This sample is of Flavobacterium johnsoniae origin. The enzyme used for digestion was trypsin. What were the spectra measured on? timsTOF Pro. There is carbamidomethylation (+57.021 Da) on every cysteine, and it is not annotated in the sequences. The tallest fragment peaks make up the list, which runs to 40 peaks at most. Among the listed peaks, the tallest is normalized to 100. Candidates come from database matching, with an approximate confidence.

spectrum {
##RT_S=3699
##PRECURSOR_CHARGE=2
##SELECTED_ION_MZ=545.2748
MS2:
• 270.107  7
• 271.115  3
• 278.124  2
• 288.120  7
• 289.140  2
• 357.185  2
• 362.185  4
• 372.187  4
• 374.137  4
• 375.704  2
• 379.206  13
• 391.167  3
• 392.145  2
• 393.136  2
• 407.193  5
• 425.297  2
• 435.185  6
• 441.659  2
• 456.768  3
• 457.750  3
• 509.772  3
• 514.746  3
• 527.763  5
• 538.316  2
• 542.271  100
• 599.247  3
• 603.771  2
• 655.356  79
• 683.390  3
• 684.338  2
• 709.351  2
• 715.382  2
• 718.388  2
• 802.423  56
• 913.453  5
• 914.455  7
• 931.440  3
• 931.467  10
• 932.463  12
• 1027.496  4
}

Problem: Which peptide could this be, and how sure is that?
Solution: ASQ[+0.9840]FIYFGR - very high

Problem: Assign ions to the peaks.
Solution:
* 542.27 = y4
* 655.36 = y5
* 802.42 = y6
* 379.21 = y3
* 931.47 = y7
* 288.12 = b3
* 270.11 = b3-H2O
* 435.19 = b4
* 407.19 = a4
* 362.19 = y3-NH3

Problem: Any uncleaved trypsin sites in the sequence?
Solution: No, none.

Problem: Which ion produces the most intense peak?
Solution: The signal at m/z 542.271 corresponds to y4, namely the last 4 residues (YFGR), charge 1+.

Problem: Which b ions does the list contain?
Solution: b3 and b4.

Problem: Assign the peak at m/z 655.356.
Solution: m/z 655.356 is y5: the last 5 residues (IYFGR), charge 1+.